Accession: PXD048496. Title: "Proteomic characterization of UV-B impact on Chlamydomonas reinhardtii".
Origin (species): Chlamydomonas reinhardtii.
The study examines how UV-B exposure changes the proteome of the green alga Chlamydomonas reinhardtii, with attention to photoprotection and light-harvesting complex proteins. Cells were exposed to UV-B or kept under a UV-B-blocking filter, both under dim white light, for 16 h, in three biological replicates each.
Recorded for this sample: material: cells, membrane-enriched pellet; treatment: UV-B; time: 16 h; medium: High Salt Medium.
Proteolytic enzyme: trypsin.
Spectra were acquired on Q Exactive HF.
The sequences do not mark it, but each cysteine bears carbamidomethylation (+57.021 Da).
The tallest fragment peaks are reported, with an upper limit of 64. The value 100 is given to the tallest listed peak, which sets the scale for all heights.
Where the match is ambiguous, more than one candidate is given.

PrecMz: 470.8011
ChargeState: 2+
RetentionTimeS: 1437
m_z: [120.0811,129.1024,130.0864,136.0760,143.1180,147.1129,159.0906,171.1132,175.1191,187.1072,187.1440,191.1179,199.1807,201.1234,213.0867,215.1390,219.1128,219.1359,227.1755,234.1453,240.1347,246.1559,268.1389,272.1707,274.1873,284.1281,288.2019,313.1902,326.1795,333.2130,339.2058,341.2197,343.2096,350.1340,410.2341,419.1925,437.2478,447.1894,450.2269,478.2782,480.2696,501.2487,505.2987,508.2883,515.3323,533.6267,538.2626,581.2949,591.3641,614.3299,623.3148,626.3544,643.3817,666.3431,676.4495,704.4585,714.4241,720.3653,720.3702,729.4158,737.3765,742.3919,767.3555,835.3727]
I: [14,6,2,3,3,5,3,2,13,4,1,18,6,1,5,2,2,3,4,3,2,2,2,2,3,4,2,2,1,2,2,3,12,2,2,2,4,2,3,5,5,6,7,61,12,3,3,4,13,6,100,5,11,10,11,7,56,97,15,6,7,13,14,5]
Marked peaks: 714.42 = y7 | 175.12 = y1 | 515.33 = y5 | 643.38 = y6 | 199.18 = a2 | 626.35 = y6-NH3 | 227.18 = b2 | 246.16 = y2
Top candidate: LLAQGLVAR [0.95]
Modified residues: none
Theoretical neutral mass: 939.5866 Da
Matched intensity: 17%
Source protein: AAA+ ATPase domain-containing protein (CHLRE_01g019850v5, A0A2K3E613)
Position in protein: 196-204
Species: Chlamydomonas reinhardtii
Observed mass: 939.588 Da
Residues the ladder does not order: G5-V7
Apparently also in the isolation window: AFPDAYVR [z=2] - 219.11 = b2 | 274.19 = y2 | 437.25 = y3 | 508.29 = y4 | 623.31 = y5 | 720.37 = y6